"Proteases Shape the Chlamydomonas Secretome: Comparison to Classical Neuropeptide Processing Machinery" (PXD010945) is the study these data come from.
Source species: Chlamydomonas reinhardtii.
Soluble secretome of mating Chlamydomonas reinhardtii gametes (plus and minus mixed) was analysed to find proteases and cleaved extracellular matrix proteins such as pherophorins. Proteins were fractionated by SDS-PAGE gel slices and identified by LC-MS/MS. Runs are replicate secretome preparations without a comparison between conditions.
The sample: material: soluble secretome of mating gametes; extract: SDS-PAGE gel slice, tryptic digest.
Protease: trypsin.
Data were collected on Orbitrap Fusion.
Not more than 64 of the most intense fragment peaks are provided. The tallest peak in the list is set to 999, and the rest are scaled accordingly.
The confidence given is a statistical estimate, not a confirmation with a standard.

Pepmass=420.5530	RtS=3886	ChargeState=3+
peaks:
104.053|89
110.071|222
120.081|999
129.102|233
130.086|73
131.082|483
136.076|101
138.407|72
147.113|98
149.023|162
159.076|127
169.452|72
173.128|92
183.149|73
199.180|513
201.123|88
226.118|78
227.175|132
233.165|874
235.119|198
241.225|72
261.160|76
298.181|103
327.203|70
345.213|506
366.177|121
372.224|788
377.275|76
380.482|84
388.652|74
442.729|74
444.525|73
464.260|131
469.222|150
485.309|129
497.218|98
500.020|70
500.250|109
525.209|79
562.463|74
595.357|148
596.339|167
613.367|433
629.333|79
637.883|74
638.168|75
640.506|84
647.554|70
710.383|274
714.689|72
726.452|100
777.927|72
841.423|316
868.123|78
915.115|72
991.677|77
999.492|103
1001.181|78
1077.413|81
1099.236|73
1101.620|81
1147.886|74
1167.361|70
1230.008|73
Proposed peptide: FISAMDIHPTK, probability 99%
Molecular formula: C57H90N14O16S | Calculated monoisotopic mass: 1258.6380 Da | Mass error: -0.7 ppm | Explained intensity: 44% | Cleavages seen: 6 of 10 | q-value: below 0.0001 | From protein: WD repeat-containing protein 54 beta-propeller domain-containing protein (CHLRE_16g694402v5, A0A2K3CSD8) | Position in protein: 259-269 | Organism: Chlamydomonas reinhardtii | Observed mass: 1258.637 Da | Stretches of unproven order: F1-I2, S3-A4, I7-H8, P9-T10
Fragment assignments:
120.081 → imm(F)
233.165 → a2
345.213 → y3
841.423 → y7
710.383 → y6
129.102 → y1-H2O
110.071 → imm(H)
595.357 → y5
464.260 → y4-H2O
366.177 → internal-DIH
500.250 → y9^2
999.492 → y9
298.181 → y5^2
497.218 → internal-MDIH
147.113 → y1
104.053 → imm(M)
261.160 → b2
130.086 → y1-NH3
327.203 → y3-H2O
Likely co-fragmented peptide: LLQIPGAK [z=2] - b2 227.175, y4 372.224, y5 485.309, y6 613.367, y7 726.452